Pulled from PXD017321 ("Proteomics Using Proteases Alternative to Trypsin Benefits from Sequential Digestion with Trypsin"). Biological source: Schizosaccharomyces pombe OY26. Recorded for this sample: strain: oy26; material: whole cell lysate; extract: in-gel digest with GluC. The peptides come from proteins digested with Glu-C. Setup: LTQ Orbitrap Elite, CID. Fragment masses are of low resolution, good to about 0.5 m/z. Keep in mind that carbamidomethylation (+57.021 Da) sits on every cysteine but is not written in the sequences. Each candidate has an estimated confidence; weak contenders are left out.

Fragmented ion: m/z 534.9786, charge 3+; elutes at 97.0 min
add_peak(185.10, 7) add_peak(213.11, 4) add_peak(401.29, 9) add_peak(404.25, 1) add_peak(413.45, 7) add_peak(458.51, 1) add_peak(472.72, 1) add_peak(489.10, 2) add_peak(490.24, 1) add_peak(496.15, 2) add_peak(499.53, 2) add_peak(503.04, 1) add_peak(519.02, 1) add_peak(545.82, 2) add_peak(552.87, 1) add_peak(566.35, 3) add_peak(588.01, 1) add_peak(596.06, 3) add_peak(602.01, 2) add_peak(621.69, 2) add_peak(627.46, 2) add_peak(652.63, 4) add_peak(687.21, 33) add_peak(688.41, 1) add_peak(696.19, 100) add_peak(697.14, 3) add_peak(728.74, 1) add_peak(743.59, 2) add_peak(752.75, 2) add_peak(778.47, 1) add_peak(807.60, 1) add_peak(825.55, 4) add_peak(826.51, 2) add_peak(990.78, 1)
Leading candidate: VISIDHLPTLLPRE
Est. probability: 0.99
Other possibilities: none
PTMs: none; Formula: C73H123N19O21; Monoisotopic mass: 1601.9141 Da; Error: -0.1 ppm; Backbone bonds with an ion: 7 of 13; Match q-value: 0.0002; Source protein: Saccharopine dehydrogenase [NAD(+), L-lysine-forming] (lys3, Q09694); Species: Schizosaccharomyces pombe; Neutral mass: 1601.914 Da; Stretches of unproven order: D5-L7, P8-T9, P12-E14
Marked peaks: a2 at 185.10, b2 at 213.11, y3 at 401.29, y10(2+) at 596.06, y5 at 627.46, y11(2+) at 652.63, y12-H2O(2+) at 687.21, y12(2+) at 696.19, y13(2+) at 752.75, b7 at 778.47, y7 at 825.55, y7 iso1 at 826.51